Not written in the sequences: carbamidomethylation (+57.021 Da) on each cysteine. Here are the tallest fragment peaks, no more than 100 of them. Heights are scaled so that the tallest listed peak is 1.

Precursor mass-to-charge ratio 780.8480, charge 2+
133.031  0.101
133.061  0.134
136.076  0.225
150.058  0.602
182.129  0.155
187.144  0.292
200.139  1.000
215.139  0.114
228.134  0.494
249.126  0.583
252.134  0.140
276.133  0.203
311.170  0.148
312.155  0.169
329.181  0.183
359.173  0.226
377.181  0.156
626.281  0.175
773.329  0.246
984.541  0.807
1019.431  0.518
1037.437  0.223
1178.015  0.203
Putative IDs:
1) NLTEGEEYTFQVM | 0.99
Modified residues: none; Elemental formula: C68H101N15O25S; Precursor mass error: +0.0 ppm; Explained intensity: 78%; Organism: Mus musculus; Neutral mass: 1559.681 Da; Order not fixed by the main ion series: N1-L2, E4-E7, Y8-T9
Ion assignments: 150.06 = y1 +M, 249.13 = y2 +V, 377.18 = y3 +Q, 228.13 = b2 +NL, 329.18 = b3 +T, 773.33 = b7, 1037.44 = b9 +YT, 359.17 = y3-H2O, 311.17 = b3-H2O, 312.16 = b3-NH3, 626.28 = b6-H2O, 1019.43 = b9-H2O, 200.14 = a2, 187.14 = int. LT-CO, 215.14 = int. LT, 276.13 = int. FQ, 136.08 = imm(Y)

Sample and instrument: This one is from Mus musculus. Conditions of this sample: material: soleus muscle fiber sarcoplasm, laser-microdissected; extract: tryptic digest. Proteolytic enzyme: trypsin. Data were collected on Q Exactive.